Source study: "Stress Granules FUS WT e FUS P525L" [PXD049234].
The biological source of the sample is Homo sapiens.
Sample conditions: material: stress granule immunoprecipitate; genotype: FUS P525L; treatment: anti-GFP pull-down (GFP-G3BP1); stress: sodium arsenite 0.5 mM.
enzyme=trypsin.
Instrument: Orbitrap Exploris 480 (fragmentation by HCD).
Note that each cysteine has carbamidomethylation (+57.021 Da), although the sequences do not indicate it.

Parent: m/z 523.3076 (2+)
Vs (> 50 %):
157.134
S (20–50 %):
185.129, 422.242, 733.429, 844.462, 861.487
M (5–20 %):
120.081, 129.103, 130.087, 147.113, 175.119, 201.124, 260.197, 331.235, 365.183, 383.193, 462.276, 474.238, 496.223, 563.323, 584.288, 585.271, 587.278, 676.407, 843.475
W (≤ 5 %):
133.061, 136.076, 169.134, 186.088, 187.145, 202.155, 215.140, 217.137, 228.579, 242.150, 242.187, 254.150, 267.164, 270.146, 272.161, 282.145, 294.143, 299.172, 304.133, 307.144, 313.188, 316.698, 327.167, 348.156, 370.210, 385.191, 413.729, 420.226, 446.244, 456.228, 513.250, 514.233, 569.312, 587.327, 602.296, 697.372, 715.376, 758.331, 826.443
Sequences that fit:
1. AIQGLTMALK [confident, 99%]
Monoisotopic mass: 1044.6002 Da
Matched intensity: 75%
Taxon: Homo sapiens
Stretches of unproven order: A1-I2
Ions assigned:
129.103: y1-H2O
130.087: y1-NH3
147.113: y1
157.134: a2
185.129: b2
186.088: int QG
187.145: int LT-CO
215.140: int LT
242.150: int IQ
242.187: y2-H2O
254.150: int GLT-H2O
260.197: y2
272.161: int GLT
299.172: int IQG
304.133: int TMA
313.188: b3
331.235: y3
370.210: b4
422.242: y8-H2O^2
462.276: y4
563.323: y5
676.407: y6
697.372: b7-H2O
715.376: b7
733.429: y7
843.475: y8-H2O
844.462: y8-NH3
861.487: y8